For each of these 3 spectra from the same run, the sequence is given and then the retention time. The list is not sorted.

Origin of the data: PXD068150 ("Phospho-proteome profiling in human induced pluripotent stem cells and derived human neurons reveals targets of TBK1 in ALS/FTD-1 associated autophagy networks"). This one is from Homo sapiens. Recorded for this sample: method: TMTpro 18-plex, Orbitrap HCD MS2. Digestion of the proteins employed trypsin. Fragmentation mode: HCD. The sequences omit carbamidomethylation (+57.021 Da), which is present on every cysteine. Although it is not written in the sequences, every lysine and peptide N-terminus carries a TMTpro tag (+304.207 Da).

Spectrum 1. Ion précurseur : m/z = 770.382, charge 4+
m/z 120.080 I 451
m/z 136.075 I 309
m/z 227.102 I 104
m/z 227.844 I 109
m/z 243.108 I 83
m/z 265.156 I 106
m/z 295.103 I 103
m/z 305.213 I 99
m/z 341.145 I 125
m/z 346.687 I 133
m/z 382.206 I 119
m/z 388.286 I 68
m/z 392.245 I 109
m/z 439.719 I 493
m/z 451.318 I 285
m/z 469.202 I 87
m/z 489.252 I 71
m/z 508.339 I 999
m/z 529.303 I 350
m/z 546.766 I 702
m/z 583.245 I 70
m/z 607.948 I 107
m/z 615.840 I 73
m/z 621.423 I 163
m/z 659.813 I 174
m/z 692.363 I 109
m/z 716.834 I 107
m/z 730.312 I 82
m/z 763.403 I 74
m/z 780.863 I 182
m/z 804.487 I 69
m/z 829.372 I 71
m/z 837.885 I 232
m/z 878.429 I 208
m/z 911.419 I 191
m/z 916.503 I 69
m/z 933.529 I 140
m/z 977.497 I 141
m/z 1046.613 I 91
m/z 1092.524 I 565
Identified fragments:
y1 +K	451.318
y2 +G	508.339
y3 +L	621.423
b1 +S	392.245
b2 +H	529.303
b2^2+	265.156
b3 +Y	692.363
b3^2+	346.687
b4 +A	763.403
b4^2+	382.206
b5 +D	878.429
b5^2+	439.719
b6 +V	977.497
b6^2+	489.252
b7 +D	1092.524
b7^2+	546.766
b9^2+ +PE	659.813
b10^2+ +N	716.834
b11^2+ +Q	780.863
b12^2+ +N	837.885
b13^2+ +F	911.419
y5-98	804.487
y6-98	933.529
y7-98	1046.613
b12-17^2+	829.372
int PE	227.102
int NQ	243.108
int PEN	341.145
int PENQ	469.202
int PENQN	583.245
int PENQNF	730.312
Imm-F	120.080
Imm-Y	136.075
tag ion	305.213
Assignment: SHYADVDPENQNFLLES(ph)NLGK (99%)
Recorded at 171.6 min

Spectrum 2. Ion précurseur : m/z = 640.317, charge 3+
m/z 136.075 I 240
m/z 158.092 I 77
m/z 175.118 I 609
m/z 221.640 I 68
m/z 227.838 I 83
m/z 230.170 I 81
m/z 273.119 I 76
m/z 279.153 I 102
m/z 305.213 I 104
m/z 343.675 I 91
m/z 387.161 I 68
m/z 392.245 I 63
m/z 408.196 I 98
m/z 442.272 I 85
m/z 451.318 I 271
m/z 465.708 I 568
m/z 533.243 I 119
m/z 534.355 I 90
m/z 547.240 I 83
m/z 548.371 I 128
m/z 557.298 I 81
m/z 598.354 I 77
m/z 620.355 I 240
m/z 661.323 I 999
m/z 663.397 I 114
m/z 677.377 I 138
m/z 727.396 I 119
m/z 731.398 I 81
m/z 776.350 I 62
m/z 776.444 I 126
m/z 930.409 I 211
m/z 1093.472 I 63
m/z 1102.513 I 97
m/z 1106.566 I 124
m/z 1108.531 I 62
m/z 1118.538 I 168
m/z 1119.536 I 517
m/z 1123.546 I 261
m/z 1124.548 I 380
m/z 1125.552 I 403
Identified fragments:
y1 +K	451.318
y2 +M(ox)	598.354
y3 +E	727.396
b1 +H	442.272
b1^2+	221.640
b2 +D	557.298
b2^2+	279.153
b3^2+ +E	343.675
b4^2+ +E	408.196
b5 +D	930.409
b5^2+	465.708
b6 +Y	1093.472
b6^2+	547.240
y2-64	534.355
y3-64	663.397
Imm-Y	136.075
tag ion	305.213
Assignment: HDEEDYVEM(ox)K (99%)
Apparently also in the isolation window: SLDGVTNDR (2+), giving y1 175.118, b3 620.355, y6 661.323, b4 677.377, y7 776.350, b5 776.444, b8 1106.566
Recorded at 101.1 min

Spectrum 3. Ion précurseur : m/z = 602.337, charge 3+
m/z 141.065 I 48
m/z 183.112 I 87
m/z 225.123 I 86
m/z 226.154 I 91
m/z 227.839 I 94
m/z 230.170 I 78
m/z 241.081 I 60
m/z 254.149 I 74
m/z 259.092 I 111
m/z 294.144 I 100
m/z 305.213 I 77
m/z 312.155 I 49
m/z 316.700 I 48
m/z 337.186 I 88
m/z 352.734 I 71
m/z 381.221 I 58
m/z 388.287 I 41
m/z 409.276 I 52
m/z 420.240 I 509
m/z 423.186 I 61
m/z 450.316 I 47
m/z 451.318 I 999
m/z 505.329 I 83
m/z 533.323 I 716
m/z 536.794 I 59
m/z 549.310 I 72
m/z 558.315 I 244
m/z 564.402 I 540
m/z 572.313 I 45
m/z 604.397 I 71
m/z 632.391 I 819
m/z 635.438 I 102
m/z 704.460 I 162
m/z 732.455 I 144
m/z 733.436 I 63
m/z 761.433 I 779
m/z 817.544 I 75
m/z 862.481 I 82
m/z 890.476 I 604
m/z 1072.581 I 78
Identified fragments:
y1 +K	451.318
y2 +L	564.402
y3 +A	635.438
b1 +D	420.240
b2 +I	533.323
b3 +V	632.391
b4 +E	761.433
b5 +E	890.476
y4-98	704.460
y4-98^2+	352.734
y5-98	817.544
y5-98^2+	409.276
b7-98	1072.581
a2	505.329
a3	604.397
a4	733.436
a5	862.481
int EE-18	241.081
int EE	259.092
tag ion	305.213
Assignment: DIVEELS(ph)ALK (99%)
Recorded at 200.1 min